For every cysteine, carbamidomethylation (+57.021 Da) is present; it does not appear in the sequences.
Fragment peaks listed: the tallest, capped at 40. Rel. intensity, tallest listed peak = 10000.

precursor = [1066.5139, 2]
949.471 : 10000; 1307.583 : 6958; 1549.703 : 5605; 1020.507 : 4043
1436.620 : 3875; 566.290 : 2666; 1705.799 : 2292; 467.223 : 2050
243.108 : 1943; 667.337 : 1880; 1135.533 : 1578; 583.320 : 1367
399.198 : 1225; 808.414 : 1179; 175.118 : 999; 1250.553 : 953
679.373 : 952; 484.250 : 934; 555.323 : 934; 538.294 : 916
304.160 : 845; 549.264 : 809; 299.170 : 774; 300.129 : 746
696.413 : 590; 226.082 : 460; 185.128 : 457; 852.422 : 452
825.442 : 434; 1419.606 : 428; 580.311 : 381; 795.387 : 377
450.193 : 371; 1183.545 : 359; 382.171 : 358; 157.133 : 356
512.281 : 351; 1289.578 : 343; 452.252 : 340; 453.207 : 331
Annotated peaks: 175.118: y1 +R | 304.160: y2 +E | 467.223: y3 +Y | 580.311: y4 +L | 667.337: y5 +S | 795.387: y6 +Q | 852.422: y7 +G | 949.471: y8 +P | 1020.507: y9 +A | 1135.533: y10 +D | 1250.553: y11 +D | 1307.583: y12 +G | 1436.620: y13 +E | 1549.703: y14 +L | 1705.799: y16 +GV | 185.128: b2 +AL | 299.170: b3 +N | 484.250: b5 +QG | 583.320: b6 +V | 825.442: b8 +LE | 1183.545: b12 | 450.193: y3-NH3 | 1289.578: y12-H2O | 1419.606: y13-NH3 | 566.290: b6-NH3 | 679.373: b7-NH3 | 808.414: b8-NH3 | 157.133: a2 | 555.323: a6 | 243.108: int NQ | 300.129: int NQG | 399.198: int NQGV
Peptide: ALNQGVLEGDDAPGQSLYER
Certainty: near certain
Chemical formula: C90H142N26O34
Theoretical neutral mass: 2131.0182 Da
Precursor mass error: -2.3 ppm
Cleavages seen: 18 of 19
Protein match: Inactive peptidyl-prolyl cis-trans isomerase FKBP6 (FKBP6, O75344)
Protein's organism: Homo sapiens
Measured neutral mass: 2131.013 Da

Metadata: The origin of the sample is Homo sapiens. Fragmentation: HCD.